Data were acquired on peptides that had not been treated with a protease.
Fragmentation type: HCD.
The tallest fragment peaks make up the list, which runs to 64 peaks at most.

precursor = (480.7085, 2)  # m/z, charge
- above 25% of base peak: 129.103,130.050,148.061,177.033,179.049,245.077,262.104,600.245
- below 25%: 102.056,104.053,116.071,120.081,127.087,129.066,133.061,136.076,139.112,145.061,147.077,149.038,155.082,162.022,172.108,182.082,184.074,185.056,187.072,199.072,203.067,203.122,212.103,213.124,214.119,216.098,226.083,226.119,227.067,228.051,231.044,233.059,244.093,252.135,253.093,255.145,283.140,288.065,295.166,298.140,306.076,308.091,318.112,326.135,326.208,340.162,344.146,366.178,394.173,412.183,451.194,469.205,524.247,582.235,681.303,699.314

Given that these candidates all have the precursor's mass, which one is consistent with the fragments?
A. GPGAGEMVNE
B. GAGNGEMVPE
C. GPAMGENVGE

A fits best. The counts of b and y ions that match are 9 for A, 2 for B and 3 for C.

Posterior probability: 0.99
Labelled peaks: imm. E 102.06, imm. M 104.05, a(2) 127.09, y(1)-18 130.05, y(1) 148.06, b(2) 155.08, b(3) 212.10, int. PGA 226.12, y(2)-18 244.09, y(2)-17 245.08, a(4) 255.15, y(2) 262.10, b(4) 283.14, int. GEM 318.11, b(5) 340.16, y(3)-17 344.15, int. PGAGE 412.18, b(6)-18 451.19, b(6) 469.21, b(7)-18 582.24, b(7) 600.25, b(8)-18 681.30, b(8) 699.31